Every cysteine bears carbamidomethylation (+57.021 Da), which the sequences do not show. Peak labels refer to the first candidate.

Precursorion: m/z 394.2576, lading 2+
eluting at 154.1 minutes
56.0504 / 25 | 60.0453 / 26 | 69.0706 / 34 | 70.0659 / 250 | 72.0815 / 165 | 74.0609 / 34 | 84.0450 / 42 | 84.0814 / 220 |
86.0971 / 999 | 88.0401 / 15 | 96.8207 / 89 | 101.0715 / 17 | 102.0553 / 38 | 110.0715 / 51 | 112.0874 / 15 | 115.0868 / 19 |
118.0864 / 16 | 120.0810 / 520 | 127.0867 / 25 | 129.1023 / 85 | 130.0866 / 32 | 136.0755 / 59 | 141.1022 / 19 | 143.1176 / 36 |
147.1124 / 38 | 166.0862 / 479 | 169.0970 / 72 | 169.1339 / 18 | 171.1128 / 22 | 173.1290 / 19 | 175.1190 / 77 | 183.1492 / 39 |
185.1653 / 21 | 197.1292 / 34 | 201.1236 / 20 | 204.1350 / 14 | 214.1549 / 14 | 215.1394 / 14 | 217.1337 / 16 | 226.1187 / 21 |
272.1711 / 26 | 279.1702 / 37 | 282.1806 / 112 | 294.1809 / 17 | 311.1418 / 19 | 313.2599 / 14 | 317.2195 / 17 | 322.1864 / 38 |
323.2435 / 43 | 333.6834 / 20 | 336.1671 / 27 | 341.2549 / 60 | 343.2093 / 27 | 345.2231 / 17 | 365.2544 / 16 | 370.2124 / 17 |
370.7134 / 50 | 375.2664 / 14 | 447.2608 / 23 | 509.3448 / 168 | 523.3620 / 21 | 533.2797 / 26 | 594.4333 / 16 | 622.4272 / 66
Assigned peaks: y1 +F = 166.0862, y2 +L = 279.1702, y4 +PA = 447.2608, b3 +KLV = 341.2549, b5 +PA = 509.3448, b6 +L = 622.4272, b3-H2O = 323.2435, a3 = 313.2599, a6 = 594.4333, internal PA-CO = 141.1022, internal PA = 169.0970, internal VP-CO = 169.1339, internal VP = 197.1292, internal PAL = 282.1806, immonium P = 70.0659, immonium V = 72.0815, immonium K-NH3 = 84.0814, immonium L/I = 86.0971, immonium F = 120.0810
Peptide: KLVPALF
Match probability: 0.50

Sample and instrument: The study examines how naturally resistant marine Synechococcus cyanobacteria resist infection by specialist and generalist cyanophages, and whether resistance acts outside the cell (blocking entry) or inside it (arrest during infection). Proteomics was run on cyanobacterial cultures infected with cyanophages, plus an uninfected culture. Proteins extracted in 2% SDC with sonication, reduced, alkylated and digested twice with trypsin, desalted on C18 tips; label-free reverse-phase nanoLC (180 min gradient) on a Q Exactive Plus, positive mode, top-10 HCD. Conditions of this sample: organism: Synechococcus; treatment: uninfected. Cleavage enzyme: trypsin. Fragmentation technique: HCD.